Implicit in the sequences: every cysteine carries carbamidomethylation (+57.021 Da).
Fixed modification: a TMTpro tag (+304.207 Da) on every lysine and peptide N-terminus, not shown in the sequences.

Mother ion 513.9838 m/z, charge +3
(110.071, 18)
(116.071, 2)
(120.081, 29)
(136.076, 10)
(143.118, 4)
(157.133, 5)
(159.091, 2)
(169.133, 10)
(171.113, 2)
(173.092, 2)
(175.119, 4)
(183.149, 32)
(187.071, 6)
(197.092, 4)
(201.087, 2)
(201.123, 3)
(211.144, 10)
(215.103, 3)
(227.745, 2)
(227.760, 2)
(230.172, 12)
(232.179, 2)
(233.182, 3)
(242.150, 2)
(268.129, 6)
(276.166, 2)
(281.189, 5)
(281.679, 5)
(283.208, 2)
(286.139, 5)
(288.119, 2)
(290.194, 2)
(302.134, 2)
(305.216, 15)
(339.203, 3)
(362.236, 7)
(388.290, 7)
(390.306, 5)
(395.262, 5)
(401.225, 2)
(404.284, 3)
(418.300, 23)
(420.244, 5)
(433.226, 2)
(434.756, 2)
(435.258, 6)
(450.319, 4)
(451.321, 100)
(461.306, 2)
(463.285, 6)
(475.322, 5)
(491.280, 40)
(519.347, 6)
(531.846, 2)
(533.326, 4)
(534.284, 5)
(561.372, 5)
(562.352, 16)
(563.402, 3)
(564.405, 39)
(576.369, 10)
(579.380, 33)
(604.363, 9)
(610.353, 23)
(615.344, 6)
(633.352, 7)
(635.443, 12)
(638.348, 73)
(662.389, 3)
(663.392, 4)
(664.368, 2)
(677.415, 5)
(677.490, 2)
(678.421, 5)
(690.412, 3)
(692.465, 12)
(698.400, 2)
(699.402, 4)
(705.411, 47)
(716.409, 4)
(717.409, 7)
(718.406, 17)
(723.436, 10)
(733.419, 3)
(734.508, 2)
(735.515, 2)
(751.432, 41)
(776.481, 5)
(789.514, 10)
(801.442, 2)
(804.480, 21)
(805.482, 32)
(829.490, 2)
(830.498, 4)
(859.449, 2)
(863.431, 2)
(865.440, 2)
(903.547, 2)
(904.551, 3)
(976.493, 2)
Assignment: GEFLPLQK
Estimated confidence: very high
Mods: only the fixed ones
Monoisotopic mass: 1538.9318 Da
Precursor mass error: -1.4 ppm
Intensity explained: 50%
From protein: E3 ubiquitin-protein ligase SHPRH (SHPRH, Q149N8)
Position in protein: 989-996
Organism: Homo sapiens
Measured neutral mass: 1538.930 Da
Residues the ladder does not order: none
Peak annotations: 120.081 immonium F | 183.149 int(LP-CO) | 211.144 int(LP) | 242.150 int(LQ) | 281.679 y2-NH3²⁺ | 290.194 y2²⁺ | 305.216 whole tag | 339.203 int(PLQ) | 362.236 b1 | 395.262 y4²⁺ | 451.321 y1 | 463.285 a2 | 491.280 b2 | 561.372 y2-H2O | 562.352 y2-NH3 | 579.380 y2 | 610.353 a3 | 638.348 b3 | 692.465 y3 | 723.436 a4 | 733.419 b4-H2O | 751.432 b4 | 789.514 y4
Probably mixed in: LTGEVVALK/3 at m/z 513.33, with 519.347 b2 | 564.405 y2 | 576.369 b3 | 635.443 y3 | 705.411 b4 | 734.508 y4 | 804.480 b5 | 903.547 b6

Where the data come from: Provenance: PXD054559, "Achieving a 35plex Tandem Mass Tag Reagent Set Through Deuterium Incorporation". The material is from Homo sapiens. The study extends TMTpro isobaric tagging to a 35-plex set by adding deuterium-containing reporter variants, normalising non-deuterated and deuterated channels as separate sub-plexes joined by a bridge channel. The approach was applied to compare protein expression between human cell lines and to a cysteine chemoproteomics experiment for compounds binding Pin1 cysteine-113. Experimental condition: material: cells. Digested with trypsin. Fragmentation = HCD.